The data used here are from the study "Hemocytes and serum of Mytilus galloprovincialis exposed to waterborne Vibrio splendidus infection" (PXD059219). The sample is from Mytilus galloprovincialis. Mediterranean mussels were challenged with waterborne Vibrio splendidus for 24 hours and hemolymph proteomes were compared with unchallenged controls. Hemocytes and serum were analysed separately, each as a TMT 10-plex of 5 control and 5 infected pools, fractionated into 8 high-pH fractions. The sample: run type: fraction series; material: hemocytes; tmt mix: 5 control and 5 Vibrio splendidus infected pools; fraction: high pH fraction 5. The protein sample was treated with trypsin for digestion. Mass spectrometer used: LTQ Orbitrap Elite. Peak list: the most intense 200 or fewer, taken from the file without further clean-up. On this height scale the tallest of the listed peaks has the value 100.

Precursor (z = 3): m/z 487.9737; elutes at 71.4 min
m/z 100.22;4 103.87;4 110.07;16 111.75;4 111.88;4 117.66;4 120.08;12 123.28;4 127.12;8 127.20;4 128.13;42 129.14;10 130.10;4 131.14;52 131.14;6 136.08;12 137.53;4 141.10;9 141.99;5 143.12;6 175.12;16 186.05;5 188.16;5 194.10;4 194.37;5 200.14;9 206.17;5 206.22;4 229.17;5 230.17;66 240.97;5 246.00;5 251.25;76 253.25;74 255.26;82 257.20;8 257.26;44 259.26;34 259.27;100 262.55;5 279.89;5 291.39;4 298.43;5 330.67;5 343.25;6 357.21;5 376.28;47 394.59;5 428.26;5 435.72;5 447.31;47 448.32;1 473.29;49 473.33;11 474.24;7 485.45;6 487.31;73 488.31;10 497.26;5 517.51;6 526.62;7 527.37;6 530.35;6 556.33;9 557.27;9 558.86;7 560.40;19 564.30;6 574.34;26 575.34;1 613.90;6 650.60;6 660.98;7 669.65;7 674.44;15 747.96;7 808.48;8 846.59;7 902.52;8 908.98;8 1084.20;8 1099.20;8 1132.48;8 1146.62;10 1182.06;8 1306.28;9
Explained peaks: y1+ +K(tmt) at 376.28 | y2+ +A at 447.31 | y3+ +I at 560.40 | y4+ +N at 674.44 | b2+ +K(tmt)D at 473.29 | b3+ +T at 574.34 | b6+ +LTN at 902.52 | b3-H2O+ at 556.33 | intact tag at 230.17 | reporter ion at 127.12 | reporter ion at 128.13 | reporter ion at 129.14 | reporter ion at 131.14 | reporter ion at 131.14 | y2+ isotope at 448.32 | b3+ isotope at 575.34
Suggested sequence: K(tmt)DTLTNIAK(tmt)
Certainty: probable
Not ruled out: none in contention
Modifications: a TMT 6/10/11-plex tag on K1 and a TMT 6/10/11-plex tag on K9
Formula: C59[13C]8H118N14[15N]2O19
Mass error: +1.7 ppm
Matched intensity: 31%
Cleavages seen: 6 of 8
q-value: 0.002
Source protein: Oligomycin sensitivity conferral protein (MGAL_10B052237, A0A8B6F8A8)
Protein positions: 85-93
Taxon: Mytilus galloprovincialis
Neutral mass: 1460.899 Da